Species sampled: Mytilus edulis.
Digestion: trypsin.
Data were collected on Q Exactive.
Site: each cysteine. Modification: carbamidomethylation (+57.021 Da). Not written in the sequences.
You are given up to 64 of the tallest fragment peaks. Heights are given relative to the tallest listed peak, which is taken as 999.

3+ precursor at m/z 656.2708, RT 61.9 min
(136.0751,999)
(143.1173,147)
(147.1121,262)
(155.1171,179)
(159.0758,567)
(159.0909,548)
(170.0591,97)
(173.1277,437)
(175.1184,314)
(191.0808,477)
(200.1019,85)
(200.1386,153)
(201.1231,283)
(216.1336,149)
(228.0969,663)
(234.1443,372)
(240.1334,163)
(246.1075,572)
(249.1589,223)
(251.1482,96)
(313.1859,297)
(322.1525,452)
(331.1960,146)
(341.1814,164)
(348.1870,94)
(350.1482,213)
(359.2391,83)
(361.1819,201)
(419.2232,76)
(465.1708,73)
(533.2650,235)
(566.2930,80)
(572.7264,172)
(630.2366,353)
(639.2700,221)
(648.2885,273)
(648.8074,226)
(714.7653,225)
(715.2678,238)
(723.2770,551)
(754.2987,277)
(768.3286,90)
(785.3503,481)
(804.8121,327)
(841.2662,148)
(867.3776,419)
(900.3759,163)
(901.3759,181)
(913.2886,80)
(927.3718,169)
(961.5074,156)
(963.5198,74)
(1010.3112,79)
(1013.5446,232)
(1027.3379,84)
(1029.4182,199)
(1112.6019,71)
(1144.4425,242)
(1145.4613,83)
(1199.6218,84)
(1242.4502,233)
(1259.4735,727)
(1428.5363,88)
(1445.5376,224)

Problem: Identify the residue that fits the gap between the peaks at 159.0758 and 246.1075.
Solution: The gap amounts to 87.0317; the matching residue is serine (S) at residue mass 87.0320.

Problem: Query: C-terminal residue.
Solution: Lysine (K)

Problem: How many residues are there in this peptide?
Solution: 17 residues.

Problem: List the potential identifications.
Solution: TGSIYWDDEDHN[+0.9840]NANSK
ID confidence: 90%
Next best: TGSIYWDDEDHNN[+0.9840]ANSK (5%)
Positional isomers that this scan does not fully resolve.

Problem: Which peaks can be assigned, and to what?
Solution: 136.0751 [imm. Y], 147.1121 [y1], 159.0758 [b2], 159.0909 [imm. W], 173.1277 [internal SI-CO], 201.1231 [internal SI], 216.1336 [y2-H2O], 228.0969 [b3-H2O], 234.1443 [y2], 246.1075 [b3], 322.1525 [internal YW-CO], 341.1814 [b4-H2O], 348.1870 [y3], 350.1482 [internal YW], 419.2232 [y4], 533.2650 [y5], 572.7264 [y10²⁺], 630.2366 [y11²⁺], 648.2885 [y6], 714.7653 [y12-NH3²⁺], 715.2678 [y12-NH3²⁺+i], 723.2770 [y12²⁺], 768.3286 [y7-NH3], 785.3503 [y7], 804.8121 [y13²⁺], 900.3759 [y8], 901.3759 [y8+i], 1029.4182 [y9], 1144.4425 [y10], 1242.4502 [y11-NH3], 1259.4735 [y11], 1428.5363 [y12-NH3], 1445.5376 [y12]